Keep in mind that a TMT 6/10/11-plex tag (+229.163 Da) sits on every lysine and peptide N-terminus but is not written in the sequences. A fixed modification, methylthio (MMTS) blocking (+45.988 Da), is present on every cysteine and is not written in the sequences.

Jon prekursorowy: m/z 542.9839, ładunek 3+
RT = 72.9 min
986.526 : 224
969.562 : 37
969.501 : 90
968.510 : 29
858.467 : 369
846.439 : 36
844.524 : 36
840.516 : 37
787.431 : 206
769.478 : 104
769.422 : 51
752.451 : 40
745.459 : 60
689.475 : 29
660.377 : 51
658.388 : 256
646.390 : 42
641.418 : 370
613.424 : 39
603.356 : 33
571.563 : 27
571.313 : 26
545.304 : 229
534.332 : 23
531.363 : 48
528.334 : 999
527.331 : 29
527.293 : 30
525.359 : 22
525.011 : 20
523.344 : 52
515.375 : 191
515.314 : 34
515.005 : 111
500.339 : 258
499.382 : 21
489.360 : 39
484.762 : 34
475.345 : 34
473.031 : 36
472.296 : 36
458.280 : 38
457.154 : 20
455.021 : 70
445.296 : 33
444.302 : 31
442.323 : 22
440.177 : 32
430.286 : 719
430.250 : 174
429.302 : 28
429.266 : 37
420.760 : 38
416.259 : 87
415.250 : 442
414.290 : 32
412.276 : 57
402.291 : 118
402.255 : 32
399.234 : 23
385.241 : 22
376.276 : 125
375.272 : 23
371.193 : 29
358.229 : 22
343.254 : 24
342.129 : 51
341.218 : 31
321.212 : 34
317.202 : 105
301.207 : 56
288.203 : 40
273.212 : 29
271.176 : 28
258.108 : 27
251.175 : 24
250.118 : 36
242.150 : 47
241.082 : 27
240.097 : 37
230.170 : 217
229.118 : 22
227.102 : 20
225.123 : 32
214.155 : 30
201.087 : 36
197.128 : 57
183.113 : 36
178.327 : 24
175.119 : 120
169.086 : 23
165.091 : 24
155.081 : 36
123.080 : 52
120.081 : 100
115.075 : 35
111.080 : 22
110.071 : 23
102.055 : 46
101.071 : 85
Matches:
  SILDEAPLRDIR | confident, 98%
Modifications: only the fixed ones
Formula: C68[13C]4H124N19[15N]O22
Monoisotopic mass: 1625.9304 Da
Bonds covered: 7 of 11
Protein: Rab GTPase-binding effector protein 2 (Rabep2, Q91WG2)
Measured neutral mass: 1625.930 Da
Order not shown by the fragments: L3-D4, P7-D10
What each peak is: 102.055 is imm(E) | 175.119 is y1 | 230.170 is intact tag | 271.176 is y2-NH3 | 288.203 is y2 | 317.202 is b1 | 385.241 is y6 2+ | 402.291 is a2 | 412.276 is b2-H2O | 420.760 is y7 2+ | 430.286 is b2 | 515.375 is a3 | 525.359 is b3-H2O | 658.388 is b4 | 752.451 is y6-NH3 | 769.422 is b5-H2O | 769.478 is y6 | 787.431 is b5 | 840.516 is y7 | 858.467 is b6 | 969.562 is y8

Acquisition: Material from Mus musculus was analysed. Experimental condition: strain: C57BL/6J; material: quadriceps muscle; extract: TiO2 phosphopeptide enrichment (acetyl-lysine flow-through); sex: male; mixed groups: young, aged, aged + Corylin, pooled reference. The digesting enzyme was trypsin. Data acquired on Orbitrap Fusion Lumos.